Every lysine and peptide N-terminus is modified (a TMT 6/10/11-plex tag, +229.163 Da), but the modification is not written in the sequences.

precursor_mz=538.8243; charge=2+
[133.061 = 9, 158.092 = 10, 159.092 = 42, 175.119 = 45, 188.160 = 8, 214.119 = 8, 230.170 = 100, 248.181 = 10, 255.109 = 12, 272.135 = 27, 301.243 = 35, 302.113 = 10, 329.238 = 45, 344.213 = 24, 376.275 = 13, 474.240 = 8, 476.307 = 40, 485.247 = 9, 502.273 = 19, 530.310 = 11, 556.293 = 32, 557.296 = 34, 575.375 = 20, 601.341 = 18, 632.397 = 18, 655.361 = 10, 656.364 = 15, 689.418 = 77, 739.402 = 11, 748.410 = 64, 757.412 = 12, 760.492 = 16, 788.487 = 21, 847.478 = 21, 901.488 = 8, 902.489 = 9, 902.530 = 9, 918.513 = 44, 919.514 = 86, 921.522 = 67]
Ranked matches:
#1 VFVGGVNR (very strong)
Calculated monoisotopic mass: 1075.6341 Da
Protein match: Plexin A, isoform A (PlexA, Q9V491)
Location: 87-94
Taxon: Drosophila melanogaster
Labelled peaks:
- 230.170: intact tag
- 689.418: b5
- 748.410: y7
- 329.238: b1
- 175.119: y1
- 476.307: b2
- 301.243: a1
- 272.135: y2-NH3
- 788.487: b6
- 575.375: b3
- 502.273: y5
- 632.397: b4
- 601.341: y6
- 760.492: a6
- 530.310: precursor-NH3^2
- 158.092: y1-NH3
- 902.530: b7
- 485.247: y5-NH3
- 214.119: int VN

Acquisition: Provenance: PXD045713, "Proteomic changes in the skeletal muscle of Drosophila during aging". The sample derives from Drosophila melanogaster. Proteins were proteolysed with trypsin. Fragmentation by HCD; spectra measured on Orbitrap Fusion.